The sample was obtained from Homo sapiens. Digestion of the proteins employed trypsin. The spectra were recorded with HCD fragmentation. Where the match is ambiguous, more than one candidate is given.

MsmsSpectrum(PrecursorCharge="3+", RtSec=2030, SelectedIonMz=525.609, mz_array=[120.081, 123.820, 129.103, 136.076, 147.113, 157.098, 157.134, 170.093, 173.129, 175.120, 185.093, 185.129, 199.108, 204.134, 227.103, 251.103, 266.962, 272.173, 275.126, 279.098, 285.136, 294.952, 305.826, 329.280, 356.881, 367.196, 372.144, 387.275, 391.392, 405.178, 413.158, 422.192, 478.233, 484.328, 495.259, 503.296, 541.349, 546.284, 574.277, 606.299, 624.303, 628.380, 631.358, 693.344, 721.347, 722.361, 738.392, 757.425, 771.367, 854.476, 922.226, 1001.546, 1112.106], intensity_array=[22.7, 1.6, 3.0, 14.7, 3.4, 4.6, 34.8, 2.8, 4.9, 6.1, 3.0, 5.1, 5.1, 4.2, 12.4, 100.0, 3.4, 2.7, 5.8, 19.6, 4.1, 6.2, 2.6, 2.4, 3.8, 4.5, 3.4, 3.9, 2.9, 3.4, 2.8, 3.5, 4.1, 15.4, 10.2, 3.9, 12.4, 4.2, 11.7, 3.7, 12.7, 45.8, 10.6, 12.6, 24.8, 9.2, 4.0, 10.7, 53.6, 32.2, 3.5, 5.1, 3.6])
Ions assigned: 175.120 = y1 | 387.275 = y3 | 484.328 = y4 | 541.349 = y5 | 628.380 = y6 | 757.425 = y7 | 854.476 = y8 | 1001.546 = y9 | 185.129 = b2 | 574.277 = b5 | 721.347 = b6 | 157.134 = a2 | 546.284 = a5 | 120.081 = imm(F)
Peptide matches:
1) ALN[+0.9840]HHFPESGPIVR | confident
Mods: deamidation on N3; Elemental formula: C71H107N21O20; Matched intensity: 39%; Bond coverage: 9 of 13; From protein: TERF1-interacting nuclear factor 2 (TINF2, Q9BSI4); Protein's organism: Homo sapiens; Stretches of unproven order: A1-L2, N3-H5, I12-V13